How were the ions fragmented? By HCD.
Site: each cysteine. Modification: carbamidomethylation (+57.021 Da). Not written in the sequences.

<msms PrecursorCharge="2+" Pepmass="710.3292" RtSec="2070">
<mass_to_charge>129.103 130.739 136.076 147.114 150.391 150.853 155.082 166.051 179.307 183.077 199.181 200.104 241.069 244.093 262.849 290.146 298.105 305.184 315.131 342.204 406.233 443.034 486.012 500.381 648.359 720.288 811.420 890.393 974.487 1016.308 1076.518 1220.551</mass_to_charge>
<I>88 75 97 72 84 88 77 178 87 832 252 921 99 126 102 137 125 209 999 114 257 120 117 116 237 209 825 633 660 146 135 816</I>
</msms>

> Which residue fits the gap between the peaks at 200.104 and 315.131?
The gap amounts to 115.027; the matching residue is aspartate (D) at residue mass 115.027.

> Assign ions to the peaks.
147.11 = y1+ +K | 305.18 = y3+ +SA | 406.23 = y4+ +T | 648.36 = y6+ +LE | 811.42 = y7+ +Y | 974.49 = y8+ +Y | 1220.55 = y10+ +DM | 200.10 = b2+ +AQ | 315.13 = b3+ +D | 129.10 = y1-H2O+ | 183.08 = b2-NH3+ | 298.11 = b3-NH3+ | 244.09 = int. QD | 136.08 = immonium Y

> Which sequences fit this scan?
* AQDMYYLETSAK, near certain, 99%

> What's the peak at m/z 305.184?
mz=305.184; ion=y3+; description=the last 3 residues (SAK), charge 1+

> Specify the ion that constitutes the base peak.
The annotation at m/z 315.131 is b3+, which stands for the first 3 residues (AQD), charge 1+.

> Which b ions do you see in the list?
b2 and b3.

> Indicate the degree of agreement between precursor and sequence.
With a calculated m/z of 710.3267, the error comes to +3.6 ppm.